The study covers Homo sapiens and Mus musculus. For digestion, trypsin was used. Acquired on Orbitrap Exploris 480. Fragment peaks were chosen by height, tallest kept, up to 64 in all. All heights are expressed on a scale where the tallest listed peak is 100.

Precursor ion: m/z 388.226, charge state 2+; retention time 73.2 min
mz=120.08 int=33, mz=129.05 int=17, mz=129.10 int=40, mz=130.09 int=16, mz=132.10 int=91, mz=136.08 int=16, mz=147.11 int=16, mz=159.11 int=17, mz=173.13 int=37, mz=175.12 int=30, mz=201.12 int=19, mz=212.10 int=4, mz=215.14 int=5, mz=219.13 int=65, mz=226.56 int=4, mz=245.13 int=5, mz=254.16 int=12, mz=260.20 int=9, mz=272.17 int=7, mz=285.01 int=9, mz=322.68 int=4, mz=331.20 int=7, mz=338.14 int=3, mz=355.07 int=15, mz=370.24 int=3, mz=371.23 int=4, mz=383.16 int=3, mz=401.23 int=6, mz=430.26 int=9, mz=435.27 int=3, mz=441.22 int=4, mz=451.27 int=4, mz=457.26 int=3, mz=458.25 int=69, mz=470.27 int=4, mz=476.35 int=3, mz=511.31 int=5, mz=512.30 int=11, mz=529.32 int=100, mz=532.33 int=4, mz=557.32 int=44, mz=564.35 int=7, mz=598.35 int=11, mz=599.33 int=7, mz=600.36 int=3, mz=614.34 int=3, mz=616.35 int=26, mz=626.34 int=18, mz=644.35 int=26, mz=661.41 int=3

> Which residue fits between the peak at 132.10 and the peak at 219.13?
The difference is 87.03, which corresponds to serine (S), residue mass 87.03.

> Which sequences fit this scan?
RPFGVSL
How sure: fairly high, 95%

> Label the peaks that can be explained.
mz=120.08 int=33 imm(F), mz=129.05 int=17 n/a, mz=129.10 int=40 n/a, mz=130.09 int=16 n/a, mz=132.10 int=91 y1, mz=136.08 int=16 n/a, mz=147.11 int=16 n/a, mz=159.11 int=17 n/a, mz=173.13 int=37 n/a, mz=175.12 int=30 n/a, mz=201.12 int=19 y2-H2O, mz=212.10 int=4 n/a, mz=215.14 int=5 n/a, mz=219.13 int=65 y2, mz=226.56 int=4 n/a, mz=245.13 int=5 int. PF, mz=254.16 int=12 b2, mz=260.20 int=9 n/a, mz=272.17 int=7 n/a, mz=285.01 int=9 n/a, mz=322.68 int=4 b6 2+, mz=331.20 int=7 n/a, mz=338.14 int=3 n/a, mz=355.07 int=15 n/a, mz=370.24 int=3 n/a, mz=371.23 int=4 n/a, mz=383.16 int=3 n/a, mz=401.23 int=6 b3, mz=430.26 int=9 a4, mz=435.27 int=3 n/a, mz=441.22 int=4 b4-NH3, mz=451.27 int=4 n/a, mz=457.26 int=3 n/a, mz=458.25 int=69 b4, mz=470.27 int=4 n/a, mz=476.35 int=3 n/a, mz=511.31 int=5 n/a, mz=512.30 int=11 n/a, mz=529.32 int=100 a5, mz=532.33 int=4 n/a, mz=557.32 int=44 b5, mz=564.35 int=7 n/a, mz=598.35 int=11 n/a, mz=599.33 int=7 n/a, mz=600.36 int=3 n/a, mz=614.34 int=3 n/a, mz=616.35 int=26 a6, mz=626.34 int=18 b6-H2O, mz=644.35 int=26 b6, mz=661.41 int=3 n/a

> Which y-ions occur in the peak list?
y1 and y2.

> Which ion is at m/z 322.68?
m/z 322.68 is labelled b6 2+, which refers to the first 6 residues (RPFGVS), charge 2+.

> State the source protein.
Proteasome subunit alpha type-2 (PSMA2, P25787, Homo sapiens), residues 128 to 134 (other genes whose proteins hold it: 3).

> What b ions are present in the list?
b2, b3, b4, b5 and b6.